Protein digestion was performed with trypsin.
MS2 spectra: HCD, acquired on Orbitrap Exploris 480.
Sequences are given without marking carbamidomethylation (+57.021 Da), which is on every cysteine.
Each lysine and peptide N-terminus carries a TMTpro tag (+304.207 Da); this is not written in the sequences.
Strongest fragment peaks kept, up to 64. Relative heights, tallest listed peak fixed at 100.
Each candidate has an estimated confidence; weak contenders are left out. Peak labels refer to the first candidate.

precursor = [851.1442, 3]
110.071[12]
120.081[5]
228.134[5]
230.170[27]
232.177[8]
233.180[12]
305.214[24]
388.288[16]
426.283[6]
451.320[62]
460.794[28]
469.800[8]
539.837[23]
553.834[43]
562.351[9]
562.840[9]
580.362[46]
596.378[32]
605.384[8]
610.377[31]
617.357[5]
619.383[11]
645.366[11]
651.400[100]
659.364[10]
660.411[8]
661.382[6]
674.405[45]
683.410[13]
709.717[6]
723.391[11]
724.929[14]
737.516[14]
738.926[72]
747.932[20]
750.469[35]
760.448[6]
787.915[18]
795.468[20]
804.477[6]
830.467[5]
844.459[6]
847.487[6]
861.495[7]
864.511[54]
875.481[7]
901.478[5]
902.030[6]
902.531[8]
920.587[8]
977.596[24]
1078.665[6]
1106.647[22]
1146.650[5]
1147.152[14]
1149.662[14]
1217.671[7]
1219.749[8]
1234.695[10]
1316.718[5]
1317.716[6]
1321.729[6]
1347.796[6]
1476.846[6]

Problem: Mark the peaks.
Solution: 451.320 -> y1 +K; 580.362 -> y2 +E; 651.400 -> y3 +A; 750.469 -> y4 +V; 864.511 -> y5 +N; 977.596 -> y6 +I; 1106.647 -> y7 +E; 1234.695 -> y8 +Q; 737.516 -> b1 +K; 426.283 -> b3^2+ +GG; 1317.716 -> b6 +S(ph)WI; 659.364 -> b6^2+; 723.391 -> b7^2+ +Q; 787.915 -> b8^2+ +E; 844.459 -> b9^2+ +I; 901.478 -> b10^2+ +N; 562.351 -> y2-18; 847.487 -> y5-17; 1217.671 -> y8-17; 920.587 -> b4-98; 460.794 -> b4-98^2+; 553.834 -> b5-98^2+; 1219.749 -> b6-98; 610.377 -> b6-98^2+; 1476.846 -> b8-98; 738.926 -> b8-98^2+; 795.468 -> b9-98^2+; 902.030 -> b11-98^2+; 228.134 -> int IN; 305.214 -> intact tag; 902.531 -> b11-98^2+ isotope

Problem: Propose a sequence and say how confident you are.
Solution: KGGS(ph)WIQEINVAEK
Confidence in the match: 99%
Alternatives: none in contention

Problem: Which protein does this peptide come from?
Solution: DNA-dependent protein kinase catalytic subunit (PRKDC, P78527), residues 4023 to 4036.